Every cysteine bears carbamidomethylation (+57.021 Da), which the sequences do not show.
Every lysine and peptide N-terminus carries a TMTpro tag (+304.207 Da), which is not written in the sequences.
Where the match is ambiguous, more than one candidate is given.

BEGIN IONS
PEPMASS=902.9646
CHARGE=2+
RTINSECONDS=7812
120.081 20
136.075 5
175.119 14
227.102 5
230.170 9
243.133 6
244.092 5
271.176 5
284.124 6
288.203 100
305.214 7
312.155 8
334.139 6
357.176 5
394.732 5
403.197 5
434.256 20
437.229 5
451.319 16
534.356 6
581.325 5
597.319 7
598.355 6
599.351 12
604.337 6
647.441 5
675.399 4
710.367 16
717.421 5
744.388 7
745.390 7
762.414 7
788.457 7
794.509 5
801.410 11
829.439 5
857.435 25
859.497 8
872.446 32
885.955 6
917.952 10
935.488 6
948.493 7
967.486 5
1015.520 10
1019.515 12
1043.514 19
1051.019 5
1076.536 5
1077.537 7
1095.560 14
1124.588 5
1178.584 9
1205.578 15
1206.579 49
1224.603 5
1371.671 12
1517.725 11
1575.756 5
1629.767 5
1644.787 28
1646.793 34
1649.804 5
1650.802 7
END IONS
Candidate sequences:
#1 EFEFWYPVDLR | 99%
Monoisotopic mass: 1803.9157 Da
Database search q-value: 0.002
Organism: Homo sapiens
Precursor neutral mass: 1803.915 Da
Termini: one end was not made by the enzyme
Residues the ladder does not order: P7-D9
Fragment annotation: 120.081: Imm-F, 136.075: Imm-Y, 175.119: y1, 271.176: y2-NH3, 288.203: y2, 305.214: cleaved tag, 312.155: PVD internal, 434.256: b1, 581.325: b2, 599.351: y5, 710.367: b3, 745.390: y6-NH3, 762.414: y6, 829.439: a4, 857.435: b4, 948.493: y7, 1015.520: a5, 1043.514: b5, 1095.560: y8, 1178.584: a6, 1206.579: b6, 1224.603: y9, 1371.671: y10, 1517.725: b9

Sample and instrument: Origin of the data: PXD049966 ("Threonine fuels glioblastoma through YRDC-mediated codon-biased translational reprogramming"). Material from Homo sapiens was analysed. The study asks how threonine and the tRNA t6A-modifying enzyme YRDC support elevated translation in glioblastoma stem cells. Proteomes of patient-derived glioblastoma stem cells grown in control or threonine-altered medium were compared using multiplexed TMTpro labelling. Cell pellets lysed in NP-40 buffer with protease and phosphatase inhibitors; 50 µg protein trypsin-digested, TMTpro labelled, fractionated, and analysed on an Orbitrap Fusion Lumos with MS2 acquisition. Sample details: strain: GSC456; material: glioblastoma stem cells; health: glioblastoma; fraction: 04. The digest was prepared with trypsin. Instrument used: Orbitrap Fusion Lumos. Fragmentation used: HCD.